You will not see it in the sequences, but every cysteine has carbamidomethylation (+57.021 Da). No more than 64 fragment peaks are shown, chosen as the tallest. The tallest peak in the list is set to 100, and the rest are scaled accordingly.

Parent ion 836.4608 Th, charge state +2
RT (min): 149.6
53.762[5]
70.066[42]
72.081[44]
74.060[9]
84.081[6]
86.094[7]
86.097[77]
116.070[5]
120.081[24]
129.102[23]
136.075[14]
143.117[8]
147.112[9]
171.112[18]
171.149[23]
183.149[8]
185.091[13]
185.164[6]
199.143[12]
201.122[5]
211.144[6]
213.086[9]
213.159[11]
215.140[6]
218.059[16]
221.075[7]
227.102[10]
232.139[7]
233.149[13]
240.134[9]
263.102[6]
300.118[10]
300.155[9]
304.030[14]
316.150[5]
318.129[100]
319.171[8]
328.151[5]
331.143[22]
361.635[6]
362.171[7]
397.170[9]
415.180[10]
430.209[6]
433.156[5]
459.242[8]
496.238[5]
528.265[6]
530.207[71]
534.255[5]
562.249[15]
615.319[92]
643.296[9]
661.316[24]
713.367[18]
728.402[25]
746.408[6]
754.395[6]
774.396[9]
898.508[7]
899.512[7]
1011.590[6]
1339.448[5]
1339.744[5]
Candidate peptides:
- GLEDFVLGLLPAQSGR (confident)
PTMs: none
Calculated mass: 1670.8992 Da
Error: +4.7 ppm
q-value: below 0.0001
Species: Cryptococcus neoformans
Measured neutral mass: 1670.907 Da
Order not shown by the fragments: G1-L2, G8-L9, P11-Q13, G15-R16
Peak labels: P immonium at 70.066 | V immonium at 72.081 | L/I immonium at 86.097 | F immonium at 120.081 | a2 at 143.117 | b2 at 171.112 | internal-LP-CO at 183.149 | internal-VL-CO at 185.164 | internal-LP at 211.144 | internal-VL at 213.159 | y2 at 232.139 | internal-DF at 263.102 | b3 at 300.155 | y3 at 319.171 | internal-DFV at 362.171 | b4-H2O at 397.170 | b4 at 415.180 | a5 at 534.255 | b5 at 562.249 | y6 at 615.319 | b6 at 661.316 | y7 at 728.402 | a7 at 746.408 | b7 at 774.396 | y9 at 898.508 | y9 iso1 at 899.512 | y10 at 1011.590

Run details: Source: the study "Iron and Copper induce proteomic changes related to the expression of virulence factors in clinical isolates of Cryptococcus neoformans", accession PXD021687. The sample originates from Cryptococcus neoformans VNI. Digestion of the proteins employed trypsin. Note that the instrument was Q Exactive HF.